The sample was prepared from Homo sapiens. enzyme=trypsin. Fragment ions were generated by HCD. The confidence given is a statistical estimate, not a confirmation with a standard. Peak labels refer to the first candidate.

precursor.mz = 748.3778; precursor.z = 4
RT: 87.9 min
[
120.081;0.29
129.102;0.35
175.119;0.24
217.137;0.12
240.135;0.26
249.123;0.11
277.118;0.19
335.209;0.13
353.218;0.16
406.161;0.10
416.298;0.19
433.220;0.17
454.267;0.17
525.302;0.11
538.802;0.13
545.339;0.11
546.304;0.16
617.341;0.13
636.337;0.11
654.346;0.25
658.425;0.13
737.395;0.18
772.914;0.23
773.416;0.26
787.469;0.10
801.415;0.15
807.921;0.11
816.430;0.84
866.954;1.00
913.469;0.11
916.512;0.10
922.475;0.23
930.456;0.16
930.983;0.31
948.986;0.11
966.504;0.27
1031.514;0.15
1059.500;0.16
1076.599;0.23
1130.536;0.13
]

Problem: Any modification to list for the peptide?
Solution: Yes, as follows: cyclisation to pyroglutamate on the N-terminus and carbamidomethylation on C15.

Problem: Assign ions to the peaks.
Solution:
* 175.12 = y1+
* 416.30 = y3+
* 545.34 = y4+
* 658.43 = y5+
* 787.47 = y6+
* 916.51 = y7+
* 737.40 = y11++
* 772.91 = y12++
* 816.43 = y13++
* 866.95 = y14++
* 930.98 = y15++
* 966.50 = y16++
* 240.14 = b2+
* 353.22 = b3+
* 454.27 = b4+
* 525.30 = b5+
* 654.35 = b6+
* 801.42 = b7+
* 930.46 = b8+
* 1059.50 = b9+
* 1130.54 = b10+
* 807.92 = y13-NH3++
* 922.48 = y15-NH3++
* 335.21 = b3-H2O+
* 636.34 = b6-H2O+
* 773.42 = a7+
* 249.12 = int EF-CO
* 277.12 = int EF
* 406.16 = int EFE
* 120.08 = F immonium

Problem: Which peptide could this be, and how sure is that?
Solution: (pyro)-QKLTAEFEEAQTSAC(cam)RLQEELEKLR
Probability: 0.99

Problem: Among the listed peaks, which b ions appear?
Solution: b2, b3, b4, b5, b6, b7, b8, b9 and b10.

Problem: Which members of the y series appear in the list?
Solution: y1, y3, y4, y5, y6, y7, y11, y12, y13, y14, y15 and y16.

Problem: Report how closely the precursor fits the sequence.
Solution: The calculated m/z is 748.3777, so the error is +0.2 ppm.

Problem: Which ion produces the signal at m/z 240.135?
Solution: The peak at m/z 240.135 is assigned to b2+, which represents the first 2 residues (QK), charge 1+.